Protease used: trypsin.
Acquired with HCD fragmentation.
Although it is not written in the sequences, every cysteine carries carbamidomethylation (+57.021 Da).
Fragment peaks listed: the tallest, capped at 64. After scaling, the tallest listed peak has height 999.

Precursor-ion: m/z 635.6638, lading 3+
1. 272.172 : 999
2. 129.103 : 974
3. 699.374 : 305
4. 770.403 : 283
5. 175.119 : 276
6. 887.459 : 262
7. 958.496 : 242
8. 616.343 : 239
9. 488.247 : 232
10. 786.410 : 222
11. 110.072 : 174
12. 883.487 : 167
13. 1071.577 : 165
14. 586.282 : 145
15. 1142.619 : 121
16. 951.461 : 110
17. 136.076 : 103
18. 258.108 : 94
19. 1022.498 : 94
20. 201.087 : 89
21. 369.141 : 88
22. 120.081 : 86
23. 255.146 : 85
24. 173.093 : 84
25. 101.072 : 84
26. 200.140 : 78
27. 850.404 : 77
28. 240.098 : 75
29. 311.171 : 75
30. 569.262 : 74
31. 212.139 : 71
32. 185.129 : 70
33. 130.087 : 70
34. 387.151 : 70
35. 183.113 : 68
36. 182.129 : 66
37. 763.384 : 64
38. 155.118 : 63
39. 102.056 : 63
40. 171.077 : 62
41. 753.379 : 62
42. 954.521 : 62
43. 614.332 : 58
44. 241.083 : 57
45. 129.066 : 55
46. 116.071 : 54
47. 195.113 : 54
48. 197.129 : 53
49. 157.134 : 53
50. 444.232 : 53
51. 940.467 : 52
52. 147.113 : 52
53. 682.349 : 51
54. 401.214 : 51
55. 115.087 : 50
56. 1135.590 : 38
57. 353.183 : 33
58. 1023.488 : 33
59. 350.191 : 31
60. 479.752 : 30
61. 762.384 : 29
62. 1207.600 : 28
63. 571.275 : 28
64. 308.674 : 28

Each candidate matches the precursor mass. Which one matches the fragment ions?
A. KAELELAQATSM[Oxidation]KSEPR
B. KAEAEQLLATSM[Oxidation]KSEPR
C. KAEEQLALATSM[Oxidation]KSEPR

C, KAEEQLALATSM[Oxidation]KSEPR.

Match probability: 0.99
What each peak is: 175.12: y1 +R | 272.17: y2 +P | 401.21: y3 +E | 488.25: y4 +S | 616.34: y5 +K | 308.67: y5++ | 763.38: y6 +M[Oxidation] | 850.40: y7 +S | 951.46: y8 +T | 1022.50: y9 +A | 1135.59: y10 +L | 200.14: b2 +KA | 586.28: b5 +EEQ | 699.37: b6 +L | 350.19: b6++ | 770.40: b7 +A | 883.49: b8 +L | 954.52: b9 +A | 1142.62: b11 +TS | 255.15: y2-NH3 | 786.41: y7-CH4SO | 887.46: y8-CH4SO | 958.50: y9-CH4SO | 1071.58: y10-CH4SO | 182.13: b2-H2O | 183.11: b2-NH3 | 311.17: b3-H2O | 569.26: b5-NH3 | 682.35: b6-NH3 | 753.38: b7-NH3 | 614.33: precursor-CH4SO+++ | 157.13: int(LA-CO) | 173.09: int(AT) | 185.13: int(LA) | 201.09: int(AE) | 240.10: int(EQ-H2O) | 258.11: int(EQ) | 369.14: int(EEQ-H2O) | 387.15: int(EEQ) | 101.07: imm. Q | 102.06: imm. E